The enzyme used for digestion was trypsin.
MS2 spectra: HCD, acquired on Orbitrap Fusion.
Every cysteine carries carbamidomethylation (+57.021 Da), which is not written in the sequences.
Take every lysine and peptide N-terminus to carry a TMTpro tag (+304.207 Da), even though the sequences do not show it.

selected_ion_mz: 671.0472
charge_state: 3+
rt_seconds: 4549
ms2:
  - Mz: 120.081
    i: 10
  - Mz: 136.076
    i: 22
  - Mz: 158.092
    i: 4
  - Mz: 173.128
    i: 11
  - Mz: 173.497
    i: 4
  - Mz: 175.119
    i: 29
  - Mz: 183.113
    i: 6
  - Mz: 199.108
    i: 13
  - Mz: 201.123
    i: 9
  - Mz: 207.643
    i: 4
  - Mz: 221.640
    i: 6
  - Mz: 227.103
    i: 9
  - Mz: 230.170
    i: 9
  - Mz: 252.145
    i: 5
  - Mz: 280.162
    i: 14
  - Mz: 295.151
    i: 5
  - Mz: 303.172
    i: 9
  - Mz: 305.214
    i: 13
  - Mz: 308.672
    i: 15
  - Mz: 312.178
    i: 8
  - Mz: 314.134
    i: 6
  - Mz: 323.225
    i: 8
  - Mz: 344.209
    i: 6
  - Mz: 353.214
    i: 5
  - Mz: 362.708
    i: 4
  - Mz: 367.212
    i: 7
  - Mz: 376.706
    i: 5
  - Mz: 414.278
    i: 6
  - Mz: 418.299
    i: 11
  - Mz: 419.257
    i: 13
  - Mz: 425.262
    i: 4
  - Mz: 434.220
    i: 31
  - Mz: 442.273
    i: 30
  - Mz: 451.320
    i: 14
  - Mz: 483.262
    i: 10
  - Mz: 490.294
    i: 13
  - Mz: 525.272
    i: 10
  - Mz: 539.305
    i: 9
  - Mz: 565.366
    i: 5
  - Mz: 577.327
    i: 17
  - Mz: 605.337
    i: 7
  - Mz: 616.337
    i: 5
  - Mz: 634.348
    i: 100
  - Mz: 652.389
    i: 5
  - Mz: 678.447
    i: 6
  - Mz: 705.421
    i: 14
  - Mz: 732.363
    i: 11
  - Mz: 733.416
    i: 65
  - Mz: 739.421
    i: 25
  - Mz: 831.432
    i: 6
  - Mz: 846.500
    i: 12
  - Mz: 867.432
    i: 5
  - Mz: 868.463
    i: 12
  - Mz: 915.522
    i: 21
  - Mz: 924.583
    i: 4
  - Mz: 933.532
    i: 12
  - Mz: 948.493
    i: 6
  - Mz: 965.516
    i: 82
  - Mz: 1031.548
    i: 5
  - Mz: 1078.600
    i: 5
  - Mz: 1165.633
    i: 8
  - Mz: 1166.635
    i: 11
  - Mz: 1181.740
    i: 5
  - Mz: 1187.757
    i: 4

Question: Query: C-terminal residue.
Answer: R = arginine.

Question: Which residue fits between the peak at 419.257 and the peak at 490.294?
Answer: Delta = 71.037; match: alanine (A) (residue mass 71.037).

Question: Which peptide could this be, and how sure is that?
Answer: NASGVLSLPESLNLHR
Confidence in the match: confident

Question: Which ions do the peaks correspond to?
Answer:
| m/z | ion |
|---|---|
| 158.09 | y(1)-NH3 |
| 173.13 | int(LS-CO) |
| 175.12 | y(1) |
| 183.11 | int(LS-H2O) |
| 199.11 | int(PE-CO) |
| 201.12 | int(LS) |
| 227.10 | int(PE) |
| 295.15 | y(2)-NH3 |
| 305.21 | cleaved tag |
| 312.18 | y(2) |
| 314.13 | int(PES) |
| 419.26 | b(1) |
| 425.26 | y(3) |
| 483.26 | y(8)^2+ |
| 490.29 | b(2) |
| 539.31 | y(4) |
| 577.33 | b(3) |
| 616.34 | b(4)-H2O |
| 634.35 | b(4) |
| 652.39 | y(5) |
| 705.42 | a(5) |
| 733.42 | b(5) |
| 739.42 | y(6) |
| 846.50 | b(6) |
| 868.46 | y(7) |
| 915.52 | b(7)-H2O |
| 933.53 | b(7) |
| 948.49 | y(8)-NH3 |
| 965.52 | y(8) |
| 1078.60 | y(9) |
| 1165.63 | y(10) |
| 1166.64 | y(10) isotope |

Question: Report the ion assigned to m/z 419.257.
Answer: Peak m/z 419.257 -> b(1): the first residue (N), charge 1+.

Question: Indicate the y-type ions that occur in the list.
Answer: y1, y2, y3, y4, y5, y6, y7, y8, y9 and y10.